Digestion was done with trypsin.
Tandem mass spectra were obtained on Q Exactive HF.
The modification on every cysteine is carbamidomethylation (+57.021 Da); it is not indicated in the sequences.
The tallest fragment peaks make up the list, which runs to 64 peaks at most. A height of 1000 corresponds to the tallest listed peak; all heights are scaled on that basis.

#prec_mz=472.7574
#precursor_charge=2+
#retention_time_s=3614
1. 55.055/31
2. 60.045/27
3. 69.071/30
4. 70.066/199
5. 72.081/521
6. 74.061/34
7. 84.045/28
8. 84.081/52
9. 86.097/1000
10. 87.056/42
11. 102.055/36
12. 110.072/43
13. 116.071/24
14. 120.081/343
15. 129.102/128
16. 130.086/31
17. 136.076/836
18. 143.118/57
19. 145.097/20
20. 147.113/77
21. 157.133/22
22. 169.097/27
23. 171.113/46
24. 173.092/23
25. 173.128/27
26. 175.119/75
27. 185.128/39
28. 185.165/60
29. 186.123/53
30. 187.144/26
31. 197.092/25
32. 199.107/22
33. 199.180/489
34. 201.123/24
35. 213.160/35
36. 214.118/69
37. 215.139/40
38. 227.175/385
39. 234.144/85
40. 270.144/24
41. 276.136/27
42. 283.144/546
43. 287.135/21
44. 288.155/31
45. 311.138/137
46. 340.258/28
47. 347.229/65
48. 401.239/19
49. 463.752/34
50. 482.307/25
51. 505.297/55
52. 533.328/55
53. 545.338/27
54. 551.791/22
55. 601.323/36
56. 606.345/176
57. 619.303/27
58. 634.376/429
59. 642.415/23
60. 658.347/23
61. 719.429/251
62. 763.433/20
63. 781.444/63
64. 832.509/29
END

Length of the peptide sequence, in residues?
8 residues.

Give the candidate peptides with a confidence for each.
1. YFTSVLSK - 99%

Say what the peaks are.
- imm(S), 60.045
- imm(V), 72.081
- imm(T), 74.061
- imm(K-NH3), 84.081
- imm(L/I), 86.097
- imm(F), 120.081
- y1-H2O, 129.102
- y1-NH3, 130.086
- imm(Y), 136.076
- y1, 147.113
- internal LS-CO, 173.128
- internal VL-CO, 185.165
- internal LS, 201.123
- internal VL, 213.160
- y4-NH3 2+, 215.139
- y2, 234.144
- internal TSV-H2O, 270.144
- a2, 283.144
- internal TSV, 288.155
- b2, 311.138
- y3, 347.229
- internal TSVL, 401.239
- p-H2O 2+, 463.752
- y5, 533.328
- y6, 634.376
- y7-H2O, 763.433
- y7, 781.444
Probably mixed in: ILITGTSLK/2 at m/z 473.30, with b2 227.175, b3 340.258, y5 505.297, y6 606.345, y7 719.429, y8 832.509